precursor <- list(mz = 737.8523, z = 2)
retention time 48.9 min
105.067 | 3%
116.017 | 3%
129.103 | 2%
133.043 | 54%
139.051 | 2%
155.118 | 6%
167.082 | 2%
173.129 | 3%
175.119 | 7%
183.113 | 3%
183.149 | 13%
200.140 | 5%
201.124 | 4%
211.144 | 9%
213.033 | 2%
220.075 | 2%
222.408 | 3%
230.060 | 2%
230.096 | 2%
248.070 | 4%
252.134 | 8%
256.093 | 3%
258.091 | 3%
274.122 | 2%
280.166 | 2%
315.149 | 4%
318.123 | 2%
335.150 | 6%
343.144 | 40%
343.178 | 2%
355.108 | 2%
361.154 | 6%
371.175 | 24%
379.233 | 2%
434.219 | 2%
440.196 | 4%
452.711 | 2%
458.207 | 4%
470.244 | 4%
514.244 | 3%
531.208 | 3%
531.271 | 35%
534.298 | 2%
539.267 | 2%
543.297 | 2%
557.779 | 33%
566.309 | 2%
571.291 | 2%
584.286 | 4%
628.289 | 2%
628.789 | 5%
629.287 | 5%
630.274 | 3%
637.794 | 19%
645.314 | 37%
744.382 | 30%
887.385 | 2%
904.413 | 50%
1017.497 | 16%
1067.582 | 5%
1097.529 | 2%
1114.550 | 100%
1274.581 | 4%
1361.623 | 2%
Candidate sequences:
1) LSC[Carbamidomethyl]PLC[Carbamidomethyl]VNPVC[Carbamidomethyl]R: confident
Molecular formula: C60H103N19O18S3 | Calculated monoisotopic mass: 1473.6891 Da | Backbone bonds with an ion: 11 of 11 | Measured neutral mass: 1473.690 Da
Peak annotations:
- 133.043: C(cam) immonium
- 173.129: a2
- 175.119: y1
- 183.113: b2-H2O
- 183.149: internal-PL-CO
- 201.124: b2
- 211.144: internal-PL
- 220.075: internal-SC[Carbamidomethyl]-CO
- 230.060: internal-SC[Carbamidomethyl]-H2O
- 230.096: internal-C[Carbamidomethyl]P-CO
- 248.070: internal-SC[Carbamidomethyl]
- 258.091: internal-C[Carbamidomethyl]P
- 274.122: internal-LC[Carbamidomethyl]
- 318.123: y2-NH3
- 335.150: y2
- 343.144: b3-H2O
- 361.154: b3
- 371.175: internal-C[Carbamidomethyl]PL
- 434.219: y3
- 440.196: b4-H2O
- 452.711: y7^2+
- 458.207: b4
- 470.244: internal-PLC[Carbamidomethyl]V
- 514.244: y4-NH3
- 531.208: internal-C[Carbamidomethyl]PLC[Carbamidomethyl]
- 531.271: y4
- 543.297: a5
- 557.779: y9^2+
- 571.291: b5
- 584.286: internal-PLC[Carbamidomethyl]VN
- 628.289: y5-NH3
- 637.794: y10^2+
- 645.314: y5
- 744.382: y6
- 887.385: y7-NH3
- 904.413: y7
- 1017.497: y8
- 1097.529: y9-NH3
- 1114.550: y9
- 1274.581: y10
- 1361.623: y11

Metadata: The sample was sourced from Homo sapiens. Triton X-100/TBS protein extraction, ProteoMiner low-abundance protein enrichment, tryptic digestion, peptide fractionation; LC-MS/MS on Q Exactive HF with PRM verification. Recorded for this sample: material: kidney tissue; method: LC-MS/MS, Q Exactive HF. Fragmentation = HCD.